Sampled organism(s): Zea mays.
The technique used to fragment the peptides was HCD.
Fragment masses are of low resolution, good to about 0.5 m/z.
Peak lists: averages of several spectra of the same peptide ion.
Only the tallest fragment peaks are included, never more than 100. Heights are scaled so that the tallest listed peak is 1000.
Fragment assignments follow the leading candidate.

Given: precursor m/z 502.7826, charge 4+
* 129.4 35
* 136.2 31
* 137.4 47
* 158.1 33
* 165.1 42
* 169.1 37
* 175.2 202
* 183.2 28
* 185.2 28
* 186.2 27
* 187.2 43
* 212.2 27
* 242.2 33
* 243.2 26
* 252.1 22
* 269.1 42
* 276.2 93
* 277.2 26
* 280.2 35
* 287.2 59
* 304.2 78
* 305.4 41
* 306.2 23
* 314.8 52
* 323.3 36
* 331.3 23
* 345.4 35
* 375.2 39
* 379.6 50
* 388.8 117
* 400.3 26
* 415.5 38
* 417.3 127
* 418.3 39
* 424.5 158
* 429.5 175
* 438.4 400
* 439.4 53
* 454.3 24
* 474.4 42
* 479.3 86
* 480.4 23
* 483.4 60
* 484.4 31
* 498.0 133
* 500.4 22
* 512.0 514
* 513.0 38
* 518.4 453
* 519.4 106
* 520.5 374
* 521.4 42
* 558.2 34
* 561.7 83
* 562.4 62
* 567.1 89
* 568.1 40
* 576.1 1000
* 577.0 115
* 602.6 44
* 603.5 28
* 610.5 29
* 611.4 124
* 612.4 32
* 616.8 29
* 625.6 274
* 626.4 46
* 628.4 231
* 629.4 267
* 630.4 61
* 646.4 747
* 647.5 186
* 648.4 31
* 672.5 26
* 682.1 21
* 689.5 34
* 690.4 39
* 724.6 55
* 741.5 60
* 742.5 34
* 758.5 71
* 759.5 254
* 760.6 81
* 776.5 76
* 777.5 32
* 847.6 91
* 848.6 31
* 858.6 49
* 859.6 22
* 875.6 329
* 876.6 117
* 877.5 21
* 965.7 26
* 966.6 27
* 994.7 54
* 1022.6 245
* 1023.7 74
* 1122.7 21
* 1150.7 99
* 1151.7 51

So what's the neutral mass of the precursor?
2007.101 Da; that is (m/z − 1.00728) times 4.

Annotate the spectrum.
b2-NH3 at 169.1; y1 at 175.2; y2 at 304.2; b3 at 323.3; b7++ at 388.8; y3-NH3 at 400.3; y3 at 417.3; y3 isotope at 418.3; b8-H2O++ at 429.5; b8++ at 438.4; b4 at 479.3; b4 isotope at 480.4; b9++ at 512.0; y4 at 518.4; y4 isotope at 519.4; b10-H2O++ or y9++ at 567.1; b10++ at 576.1; b11++ at 625.6; y5-H2O at 628.4; y5-NH3 at 629.4; y5-NH3 isotope at 630.4; y5 at 646.4; y5 isotope at 647.5; b12++ at 682.1; b6 at 689.5; y6-H2O at 741.5; b7-H2O at 758.5; y6 at 759.5; y6 isotope at 760.6; b7 at 776.5; b7 isotope at 777.5; a8 at 847.6; y7 at 858.6; y7 isotope at 859.6; b8 at 875.6; b8 isotope at 876.6; b9 at 1022.6; b9 isotope at 1023.7; b10 at 1150.7; b10 isotope at 1151.7

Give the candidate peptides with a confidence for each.
GQHRPLSVFQVLQTLER (confident)